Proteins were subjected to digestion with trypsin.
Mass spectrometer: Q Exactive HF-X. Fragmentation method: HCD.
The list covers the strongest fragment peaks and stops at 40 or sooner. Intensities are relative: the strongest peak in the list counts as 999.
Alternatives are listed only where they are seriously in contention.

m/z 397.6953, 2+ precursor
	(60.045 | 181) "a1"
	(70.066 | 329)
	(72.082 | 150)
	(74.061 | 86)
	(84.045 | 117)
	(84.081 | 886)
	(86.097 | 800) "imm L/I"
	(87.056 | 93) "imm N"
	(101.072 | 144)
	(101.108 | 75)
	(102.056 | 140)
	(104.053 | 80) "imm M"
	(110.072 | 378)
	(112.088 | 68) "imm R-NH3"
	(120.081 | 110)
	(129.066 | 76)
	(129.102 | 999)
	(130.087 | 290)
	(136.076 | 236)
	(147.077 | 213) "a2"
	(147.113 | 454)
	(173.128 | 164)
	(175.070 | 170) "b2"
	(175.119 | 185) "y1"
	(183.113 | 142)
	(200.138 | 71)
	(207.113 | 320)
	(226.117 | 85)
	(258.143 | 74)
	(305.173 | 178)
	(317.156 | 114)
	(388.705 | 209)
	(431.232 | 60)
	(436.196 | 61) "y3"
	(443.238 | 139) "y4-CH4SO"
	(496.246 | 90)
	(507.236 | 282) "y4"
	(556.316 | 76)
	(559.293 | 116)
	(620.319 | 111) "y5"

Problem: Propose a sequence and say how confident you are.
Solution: SSLAM[Oxidation]NR
ID confidence: 99%